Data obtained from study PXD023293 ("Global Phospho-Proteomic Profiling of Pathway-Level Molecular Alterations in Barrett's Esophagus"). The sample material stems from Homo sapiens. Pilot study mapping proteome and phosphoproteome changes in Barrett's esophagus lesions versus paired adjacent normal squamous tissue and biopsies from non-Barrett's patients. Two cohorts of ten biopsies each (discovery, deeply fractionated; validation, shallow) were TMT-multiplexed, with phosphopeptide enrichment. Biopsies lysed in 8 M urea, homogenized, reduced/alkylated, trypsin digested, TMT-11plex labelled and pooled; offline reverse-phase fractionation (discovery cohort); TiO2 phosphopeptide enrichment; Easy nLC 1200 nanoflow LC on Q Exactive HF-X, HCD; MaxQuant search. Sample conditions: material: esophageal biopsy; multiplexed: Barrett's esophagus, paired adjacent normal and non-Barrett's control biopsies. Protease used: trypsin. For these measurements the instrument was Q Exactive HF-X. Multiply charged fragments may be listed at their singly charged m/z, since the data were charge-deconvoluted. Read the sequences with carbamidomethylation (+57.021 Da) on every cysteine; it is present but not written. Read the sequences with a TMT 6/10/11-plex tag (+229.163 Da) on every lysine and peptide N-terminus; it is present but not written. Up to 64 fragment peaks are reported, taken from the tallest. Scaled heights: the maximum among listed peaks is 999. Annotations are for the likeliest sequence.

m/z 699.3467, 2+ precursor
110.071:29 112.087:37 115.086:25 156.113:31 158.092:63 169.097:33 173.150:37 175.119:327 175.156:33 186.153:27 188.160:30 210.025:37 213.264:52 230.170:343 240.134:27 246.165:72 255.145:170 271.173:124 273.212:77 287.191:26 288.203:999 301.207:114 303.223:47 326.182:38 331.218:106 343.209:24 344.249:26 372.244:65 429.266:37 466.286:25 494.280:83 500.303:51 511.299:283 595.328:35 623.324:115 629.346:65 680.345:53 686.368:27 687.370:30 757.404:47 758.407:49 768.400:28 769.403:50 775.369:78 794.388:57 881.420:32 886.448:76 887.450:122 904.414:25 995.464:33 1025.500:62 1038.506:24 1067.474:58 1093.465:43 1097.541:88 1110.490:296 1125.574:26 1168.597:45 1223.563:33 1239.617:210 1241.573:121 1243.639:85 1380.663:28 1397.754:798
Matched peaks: 175.119 (y1 +R), 288.203 (y2 +I), 775.369 (y7), 904.414 (y8 +E), 1067.474 (y9 +Y), 331.218 (b1 +T), 494.280 (b2 +Y), 623.324 (b3 +E), 680.345 (b4 +G), 794.388 (b5 +N), 881.420 (b6 +S), 995.464 (b7 +N), 1110.490 (b8 +D), 1223.563 (b9 +I), 158.092 (y1-NH3), 271.173 (y2-NH3), 1093.465 (b8-NH3), 303.223 (a1), 466.286 (a2), 595.328 (a3), 112.087 (imm(R-NH3)), 230.170 (intact tag)
Top hit: TYEGNSNDIR
Assignment confidence: 99%
PTMs: only the fixed ones
Molecular formula: C55[13C]4H93N16[15N]O22
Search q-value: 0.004
Species: Homo sapiens
Precursor neutral mass: 1396.679 Da